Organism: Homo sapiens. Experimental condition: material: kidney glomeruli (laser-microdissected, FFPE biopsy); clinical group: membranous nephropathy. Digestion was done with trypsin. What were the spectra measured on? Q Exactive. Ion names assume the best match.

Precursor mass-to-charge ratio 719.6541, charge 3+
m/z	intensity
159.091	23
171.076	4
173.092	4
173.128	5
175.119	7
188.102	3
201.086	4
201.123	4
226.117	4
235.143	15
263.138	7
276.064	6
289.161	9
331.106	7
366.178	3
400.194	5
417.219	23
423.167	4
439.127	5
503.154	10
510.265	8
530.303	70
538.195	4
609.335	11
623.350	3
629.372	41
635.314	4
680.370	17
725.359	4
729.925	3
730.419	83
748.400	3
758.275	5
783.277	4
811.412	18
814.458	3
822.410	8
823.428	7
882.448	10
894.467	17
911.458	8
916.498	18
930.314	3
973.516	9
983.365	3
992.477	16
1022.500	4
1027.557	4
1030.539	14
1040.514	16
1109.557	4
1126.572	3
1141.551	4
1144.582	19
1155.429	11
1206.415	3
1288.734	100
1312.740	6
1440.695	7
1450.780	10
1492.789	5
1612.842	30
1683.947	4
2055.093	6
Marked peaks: 159.091 = imm W, 173.128 = int(TV-CO), 175.119 = y1+, 201.123 = int(TV), 235.143 = a2+, 263.138 = b2+, 276.064 = int(C[Carbamidomethyl]D), 289.161 = y2+, 400.194 = y3-NH3+, 417.219 = y3+, 423.167 = b3+, 439.127 = int(YC[Carbamidomethyl]D), 530.303 = y4+, 538.195 = b4+, 629.372 = y5+, 730.419 = y6+, 783.277 = b6+, 916.498 = y7+, 973.516 = y8+, 1030.539 = y9+, 1126.572 = y10-H2O+, 1144.582 = y10+
ID: VYC[Carbamidomethyl]DMNTENGGWTVIQNR
Estimated confidence: very high, 99%
Modifications: carbamidomethylation on C3 | Chemical formula: C90H137N27O31S2 | Precursor mass error: -0.5 ppm | Bonds covered: 14 of 17 | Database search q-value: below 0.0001 | Protein's organism: Homo sapiens | Neutral mass: 2155.940 Da